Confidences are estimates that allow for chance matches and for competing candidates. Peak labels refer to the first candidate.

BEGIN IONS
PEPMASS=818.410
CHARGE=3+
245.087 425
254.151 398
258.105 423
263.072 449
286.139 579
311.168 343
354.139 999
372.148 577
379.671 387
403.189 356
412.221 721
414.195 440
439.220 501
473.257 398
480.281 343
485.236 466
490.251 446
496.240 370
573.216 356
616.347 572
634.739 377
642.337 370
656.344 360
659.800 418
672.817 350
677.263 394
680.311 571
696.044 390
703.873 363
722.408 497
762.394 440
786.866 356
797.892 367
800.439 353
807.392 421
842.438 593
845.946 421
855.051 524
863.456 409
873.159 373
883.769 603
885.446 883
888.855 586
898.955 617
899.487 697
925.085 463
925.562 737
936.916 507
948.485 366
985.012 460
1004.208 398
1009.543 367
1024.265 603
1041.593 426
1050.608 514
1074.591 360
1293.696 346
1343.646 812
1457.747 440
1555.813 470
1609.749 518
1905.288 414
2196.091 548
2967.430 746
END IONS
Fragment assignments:
762.394 → y6
1343.646 → y11
1555.813 → y13
842.438 → y14 2+
898.955 → y15 2+
985.012 → y17 2+
2196.091 → y19
258.105 → b2
372.148 → b3
485.236 → b4
354.139 → b3-H2O
286.139 → int IGD
414.195 → int GDIQ
Rank 1: EQNIGDIQVLN(+0.98)GYFVHYFAPK
Confidence: medium
Close rivals: none in contention
Precursor neutral mass: 2452.208 Da

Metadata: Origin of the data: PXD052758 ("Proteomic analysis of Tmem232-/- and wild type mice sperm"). The material is from Mus musculus. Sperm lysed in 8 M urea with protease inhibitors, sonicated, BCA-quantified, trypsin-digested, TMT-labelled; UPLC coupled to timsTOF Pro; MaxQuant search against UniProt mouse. Sample conditions: material: sperm from caudal epididymis; time: 8 weeks old; multiplexed genotypes: Tmem232 knockout and wild type. Proteins were proteolysed with trypsin. Measured on timsTOF Pro. Charge deconvolution was applied to those fragments whose charge was readable.